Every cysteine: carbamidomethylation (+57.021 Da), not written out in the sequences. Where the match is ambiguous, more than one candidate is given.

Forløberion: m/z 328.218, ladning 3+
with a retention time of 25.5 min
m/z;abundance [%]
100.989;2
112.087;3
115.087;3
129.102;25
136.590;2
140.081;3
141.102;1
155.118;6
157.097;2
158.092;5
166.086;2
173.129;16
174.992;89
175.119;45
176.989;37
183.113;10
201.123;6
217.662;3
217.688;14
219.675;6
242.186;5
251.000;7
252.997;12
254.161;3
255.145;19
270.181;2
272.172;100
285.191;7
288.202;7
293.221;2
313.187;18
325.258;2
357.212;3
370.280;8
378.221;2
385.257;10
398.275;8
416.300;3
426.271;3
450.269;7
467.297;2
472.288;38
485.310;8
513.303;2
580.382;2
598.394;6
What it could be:
- IKGVISIPR, confident, 98%
Modifications: none | Elemental formula: C45H83N13O11 | Calculated mass: 981.6335 Da | Share of listed intensity explained: 58% | Bonds covered: 6 of 8 | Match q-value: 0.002 | Protein match: Apolipoprotein B-100 (APOB, P04114) | Position in protein: 1120-1128 | Organism: Homo sapiens | Neutral mass: 981.632 Da | Residues the ladder does not order: I1-K2, G3-V4
Explained peaks: Imm-R-NH3 112.087, internal-GV-CO 129.102, y2^2 136.590, b3-H2O^2 141.102, internal-GV 157.097, y1-NH3 158.092, internal-IS-CO 173.129, y1 175.119, internal-IS-H2O 183.113, internal-IS 201.123, b2 242.186, y2-H2O 254.161, y2-NH3 255.145, internal-GVI 270.181, y2 272.172, internal-KGV 285.191, internal-GVIS 357.212, a4 370.280, y3 385.257, b4 398.275, y8-H2O^2 426.271, y4 472.288, b6-H2O 580.382, b6 598.394

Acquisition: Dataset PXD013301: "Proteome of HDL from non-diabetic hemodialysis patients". Sample organism: Homo sapiens. Sample details: material: HDL from plasma; clinical group: hemodialysis, non-diabetic. Cleaved with trypsin. Analysis was carried out on Q Exactive.